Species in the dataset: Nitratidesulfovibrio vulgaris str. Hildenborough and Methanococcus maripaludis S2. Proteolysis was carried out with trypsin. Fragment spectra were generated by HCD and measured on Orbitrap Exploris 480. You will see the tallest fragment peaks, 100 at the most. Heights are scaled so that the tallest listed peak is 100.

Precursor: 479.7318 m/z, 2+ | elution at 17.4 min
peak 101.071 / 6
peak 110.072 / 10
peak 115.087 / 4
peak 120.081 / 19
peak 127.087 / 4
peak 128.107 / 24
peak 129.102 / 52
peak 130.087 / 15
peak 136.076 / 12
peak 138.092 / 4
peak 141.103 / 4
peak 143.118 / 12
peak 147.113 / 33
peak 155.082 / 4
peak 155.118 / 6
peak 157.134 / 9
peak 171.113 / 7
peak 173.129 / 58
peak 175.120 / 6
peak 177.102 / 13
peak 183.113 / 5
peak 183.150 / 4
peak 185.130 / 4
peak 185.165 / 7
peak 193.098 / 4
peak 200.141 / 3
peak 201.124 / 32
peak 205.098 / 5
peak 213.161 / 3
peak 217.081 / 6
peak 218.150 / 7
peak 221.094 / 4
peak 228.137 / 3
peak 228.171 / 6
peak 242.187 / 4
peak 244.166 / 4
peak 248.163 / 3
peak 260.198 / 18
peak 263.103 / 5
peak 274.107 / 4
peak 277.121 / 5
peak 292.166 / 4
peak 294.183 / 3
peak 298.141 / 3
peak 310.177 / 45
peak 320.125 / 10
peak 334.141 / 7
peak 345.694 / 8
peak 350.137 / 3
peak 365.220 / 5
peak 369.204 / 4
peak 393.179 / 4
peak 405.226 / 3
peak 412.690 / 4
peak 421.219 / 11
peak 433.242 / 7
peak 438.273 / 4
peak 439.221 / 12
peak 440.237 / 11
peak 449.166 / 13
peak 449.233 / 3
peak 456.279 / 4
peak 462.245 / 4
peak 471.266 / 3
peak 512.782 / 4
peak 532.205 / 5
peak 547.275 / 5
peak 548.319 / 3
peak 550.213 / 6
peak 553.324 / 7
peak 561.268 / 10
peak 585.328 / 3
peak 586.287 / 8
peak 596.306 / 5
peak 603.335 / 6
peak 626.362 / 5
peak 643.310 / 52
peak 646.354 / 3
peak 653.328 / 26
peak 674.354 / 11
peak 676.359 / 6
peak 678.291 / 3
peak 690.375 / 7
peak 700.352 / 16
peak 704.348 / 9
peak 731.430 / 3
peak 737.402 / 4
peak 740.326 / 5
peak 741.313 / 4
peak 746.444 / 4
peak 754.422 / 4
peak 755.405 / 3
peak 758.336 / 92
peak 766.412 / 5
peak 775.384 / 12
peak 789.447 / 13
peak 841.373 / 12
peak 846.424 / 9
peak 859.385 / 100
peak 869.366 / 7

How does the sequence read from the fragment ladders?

Precursor m/z 479.7318, charge 2+, neutral mass 957.449 Da.

The y series is read from the C-terminus and starts from water plus a proton (19.018):
y1 147.113: +128.095 = K
y2 310.177: +163.064 = Y
y3 439.221: +129.044 = E
y4 586.287: +147.066 = F
y5 643.310: +57.023 = G
y6 758.336: +115.026 = D
y7 859.385: +101.049 = T
Subtracting the last y ion from MH+: 99.07 = V

VTDGFEYK, calculated mass 957.444 Da, is the peptide that was matched.

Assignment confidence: confident, 99%
Explained peaks:
m/z 120.081: imm. F
m/z 129.102: y(1)-H2O
m/z 130.087: y(1)-NH3
m/z 136.076: imm. Y
m/z 147.113: y(1)
m/z 173.129: a(2)
m/z 177.102: internal GF-CO
m/z 183.113: b(2)-H2O
m/z 201.124: b(2)
m/z 205.098: internal GF
m/z 217.081: internal TD
m/z 277.121: internal FE
m/z 292.166: y(2)-H2O
m/z 298.141: b(3)-H2O
m/z 310.177: y(2)
m/z 320.125: internal DGF
m/z 334.141: internal GFE
m/z 439.221: y(3)
m/z 449.166: internal DGFE
m/z 586.287: y(4)
m/z 643.310: y(5)
m/z 740.326: y(6)-H2O
m/z 741.313: y(6)-NH3
m/z 758.336: y(6)
m/z 841.373: y(7)-H2O
m/z 859.385: y(7)